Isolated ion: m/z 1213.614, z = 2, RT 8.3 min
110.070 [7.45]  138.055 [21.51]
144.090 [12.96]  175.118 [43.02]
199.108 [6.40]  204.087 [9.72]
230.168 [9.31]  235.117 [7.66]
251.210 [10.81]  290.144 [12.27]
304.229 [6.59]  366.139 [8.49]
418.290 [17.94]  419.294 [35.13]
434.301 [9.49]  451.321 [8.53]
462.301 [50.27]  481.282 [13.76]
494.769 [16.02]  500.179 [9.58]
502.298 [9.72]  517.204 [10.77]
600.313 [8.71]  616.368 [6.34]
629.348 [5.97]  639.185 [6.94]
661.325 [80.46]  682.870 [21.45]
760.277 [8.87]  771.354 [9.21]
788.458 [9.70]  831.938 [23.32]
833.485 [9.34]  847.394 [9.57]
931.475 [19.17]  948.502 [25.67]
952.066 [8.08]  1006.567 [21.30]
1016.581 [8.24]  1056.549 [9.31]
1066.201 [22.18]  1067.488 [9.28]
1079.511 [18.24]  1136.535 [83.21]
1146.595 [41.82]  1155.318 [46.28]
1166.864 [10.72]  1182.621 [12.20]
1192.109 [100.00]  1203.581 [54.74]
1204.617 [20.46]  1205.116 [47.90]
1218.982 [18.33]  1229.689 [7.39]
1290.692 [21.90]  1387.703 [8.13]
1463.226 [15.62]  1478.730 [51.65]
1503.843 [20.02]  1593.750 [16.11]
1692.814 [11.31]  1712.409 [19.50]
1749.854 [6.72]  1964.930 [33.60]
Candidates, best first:
* (tmtpro)-R(cit)GTGGVDTAAVGGVFDVSNADR (confidence 40%)
Precursor neutral mass: 2425.213 Da
Matched peaks:
175.118 y1
290.144 y2
661.325 y6
1079.511 y10
1136.535 y11
1478.730 y15
1593.750 y16
1692.814 y17
1749.854 y18
1964.930 y21
462.301 b1
833.485 b6
948.502 b7
1290.692 b11
502.298 b2-NH3
931.475 b7-NH3
1387.703 b13-NH3
434.301 a1
1204.617 p-H2O++
1205.116 p-NH3++

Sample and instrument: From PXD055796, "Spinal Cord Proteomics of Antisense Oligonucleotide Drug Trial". Species sampled: Homo sapiens. Peptides were generated by digestion with trypsin. Instrument = Orbitrap Astral; fragmentation = HCD.